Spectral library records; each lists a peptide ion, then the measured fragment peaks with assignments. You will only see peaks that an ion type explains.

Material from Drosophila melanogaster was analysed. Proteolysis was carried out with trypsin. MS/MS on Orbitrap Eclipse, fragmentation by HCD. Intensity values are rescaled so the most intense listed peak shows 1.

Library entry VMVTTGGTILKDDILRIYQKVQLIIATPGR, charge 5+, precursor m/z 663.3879
1. 173.128=0.137 = int VT-CO
2. 175.107=0.038 = int TT-CO
3. 175.119=0.027 = y1
4. 183.113=0.056 = int VT-H2O
5. 199.180=0.048 = int IL-CO
6. 201.123=0.108 = int VT
7. 203.103=0.056 = int TT
8. 203.121=1.000 = a2
9. 214.155=0.032 = int QL-CO
10. 227.175=0.029 = int IL
11. 228.134=0.038 = int VQ
12. 231.116=0.516 = b2
13. 242.150=0.046 = int QL
14. 312.167=0.051 = y3-NH3
15. 329.193=0.100 = y3
16. 330.185=0.041 = b3
17. 341.218=0.027 = int VQL
18. 430.240=0.161 = y4
19. 501.278=0.410 = y5
20. 614.361=0.748 = y6
21. 661.414=0.032 = y17(3+)
22. 710.420=0.040 = y7-NH3
23. 727.445=0.416 = y7
24. 738.100=0.028 = y19(3+)
25. 780.793=0.037 = y20(3+)
26. 781.129=0.089 = y20(3+) M+1
27. 818.487=0.084 = y21(3+)
28. 840.528=0.222 = y8
29. 856.186=0.050 = y22(3+)
30. 908.875=0.053 = y24(3+)
31. 927.881=0.200 = y25(3+)
32. 961.564=0.241 = y26(3+)
33. 968.585=0.179 = y9
34. 995.247=0.089 = y27(3+)
35. 995.580=0.194 = b27(3+)
36. 1067.652=0.047 = y10
37. 1106.641=0.046 = y19(2+)
38. 1170.685=0.052 = y20(2+)
39. 1227.231=0.045 = y21(2+)
Estimated confidence: 99%

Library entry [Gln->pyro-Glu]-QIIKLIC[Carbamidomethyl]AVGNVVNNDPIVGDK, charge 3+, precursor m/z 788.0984
1. 228.134=0.207 = int AVG
2. 271.140=0.229 = int VGN
3. 310.213=0.080 = a3
4. 319.161=0.436 = y3
5. 418.229=0.296 = y4
6. 462.273=0.095 = b8(2+)
7. 511.806=0.083 = b9(2+)
8. 561.373=0.093 = b5-H2O
9. 579.387=0.203 = b5
10. 628.366=1.000 = y6
11. 646.872=0.253 = b12(2+)
12. 647.374=0.259 = b12(2+) M+1
13. 692.470=0.367 = b6
14. 743.389=0.245 = y7
15. 852.497=0.112 = b7
16. 857.433=0.152 = y8
17. 923.534=0.584 = b8
18. 954.448=0.114 = y9-NH3
19. 971.477=0.927 = y9
20. 1022.603=0.205 = b9
21. 1053.515=0.111 = y10-NH3
22. 1070.545=0.732 = y10
23. 1193.669=0.460 = b11
24. 1292.735=0.154 = b12
25. 1293.741=0.165 = b12 M+1
26. 1340.684=0.188 = y13
Estimated confidence: 99%

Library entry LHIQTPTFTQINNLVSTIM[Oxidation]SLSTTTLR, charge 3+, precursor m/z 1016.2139
1. 175.119=0.098 = y1
2. 223.155=0.079 = a2
3. 228.134=0.084 = int IN
4. 229.093=0.120 = int NN
5. 230.113=0.122 = int QT
6. 242.149=0.075 = int IQ
7. 251.150=0.416 = b2
8. 288.203=0.062 = y2
9. 342.177=0.216 = int INN
10. 364.234=0.192 = b3
11. 389.251=0.078 = y3
12. 490.298=0.157 = y4
13. 492.292=0.172 = b4
14. 520.282=0.076 = b9(2+)
15. 575.327=0.131 = b5-H2O
16. 591.346=0.133 = y5
17. 593.341=0.345 = b5
18. 640.857=0.080 = b11(2+)
19. 678.377=0.457 = y6
20. 697.881=0.070 = b12(2+)
21. 745.890=0.070 = b13-H2O(2+)
22. 746.384=0.111 = b13-NH3(2+)
23. 754.896=0.168 = b13(2+)
24. 755.395=0.194 = b13(2+) M+1
25. 802.926=0.091 = b14-NH3(2+)
26. 811.437=0.403 = b14(2+)
27. 852.461=0.097 = b15-NH3(2+)
28. 861.475=0.097 = y8-NH3
29. 878.493=0.475 = y8
30. 938.508=0.267 = b8
31. 961.530=0.293 = y9-CH4SO
32. 1021.543=0.093 = b9-H2O
33. 1025.527=0.598 = y9
34. 1039.554=0.130 = b9
35. 1074.612=0.178 = y10-CH4SO
36. 1138.613=0.234 = y10
37. 1149.596=0.074 = b10-H2O
38. 1167.614=0.280 = b10
39. 1175.659=0.206 = y11-CH4SO
40. 1218.653=0.078 = y22-H2O(2+)
41. 1219.135=0.055 = y22-NH3(2+)
42. 1239.658=0.234 = y11
43. 1262.695=0.667 = b11-H2O
44. 1280.695=0.270 = b11
45. 1308.673=0.056 = y12-H2O
46. 1326.692=1.000 = y12
47. 1361.763=0.341 = y13-CH4SO
48. 1394.750=0.096 = b12
49. 1425.760=0.395 = y13
50. 1508.794=0.054 = b13
51. 1538.847=0.082 = y14
52. 1621.878=0.062 = b14
53. 1622.876=0.091 = b14 M+1
54. 1652.901=0.052 = y15
55. 1702.920=0.076 = b15-H2O
56. 1720.937=0.107 = b15
57. 1766.936=0.064 = y16
58. 1789.954=0.058 = b16-H2O
Estimated confidence: 99%

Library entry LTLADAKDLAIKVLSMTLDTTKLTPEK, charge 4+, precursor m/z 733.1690
1. 157.133=0.144 = int LA-CO
2. 185.128=0.121 = int LA
3. 185.164=0.176 = int VL-CO
4. 187.143=1.000 = a2
5. 197.128=0.325 = b2-H2O
6. 213.159=0.142 = int VL
7. 215.138=0.772 = b2
8. 227.102=0.148 = int PE
9. 230.150=0.092 = int TK
10. 258.144=0.101 = y2-H2O
11. 300.155=0.229 = int LAD
12. 310.212=0.637 = b3-H2O
13. 328.222=0.106 = b3
14. 371.193=0.105 = int LADA
15. 373.208=0.988 = y3
16. 459.268=0.319 = y8(2+)
17. 474.255=0.376 = y4
18. 516.781=0.148 = y9(2+)
19. 569.327=0.114 = y5-H2O
20. 587.339=0.311 = y5
21. 602.340=0.237 = y16(3+)
22. 623.847=0.280 = y11(2+)
23. 676.909=0.266 = b13(2+)
24. 679.635=0.276 = y25(4+)
25. 679.884=0.303 = y25(4+) M+1
26. 689.365=0.136 = y12(2+)
27. 701.408=0.212 = y19(3+)
28. 704.896=0.361 = y26(4+)
29. 705.145=0.241 = y26(4+) M+1
30. 715.432=0.251 = y6
31. 723.877=0.130 = y13-H2O(2+)
32. 728.664=0.156 = prec-H2O(4+)
33. 728.915=0.161 = prec-NH3(4+)
34. 729.165=0.329 = prec-NH3(4+) M+1
35. 782.448=0.111 = y21(3+)
36. 789.424=0.821 = y14(2+)
37. 800.452=0.127 = a8
38. 806.125=0.205 = y22(3+)
39. 816.479=0.197 = y7
40. 828.444=0.322 = b8
41. 838.958=0.635 = y15(2+)
42. 844.470=0.400 = y23(3+)
43. 868.148=0.609 = y24(3+)
44. 900.504=0.212 = y8-NH3
45. 903.005=0.263 = y16(2+)
46. 903.507=0.383 = y16(2+) M+1
47. 905.843=0.609 = y25(3+)
48. 917.528=0.450 = y8
49. 939.525=0.144 = y26(3+)
50. 941.530=0.226 = b9
51. 951.027=0.098 = y17-NH3(2+)
52. 959.550=0.122 = y17(2+)
53. 1007.066=0.138 = b19(2+)
54. 1012.564=0.565 = b10
55. 1032.555=0.810 = y9
56. 1107.632=0.102 = b11-H2O
57. 1109.120=0.223 = y20(2+)
58. 1125.647=0.688 = b11
59. 1145.637=0.388 = y10
60. 1172.156=0.124 = b22(2+)
61. 1228.667=0.111 = y11-H2O
62. 1246.682=0.469 = y11
63. 1377.726=0.155 = y12
64. 1464.758=0.377 = y13
65. 1577.828=0.133 = y14
Estimated confidence: 99%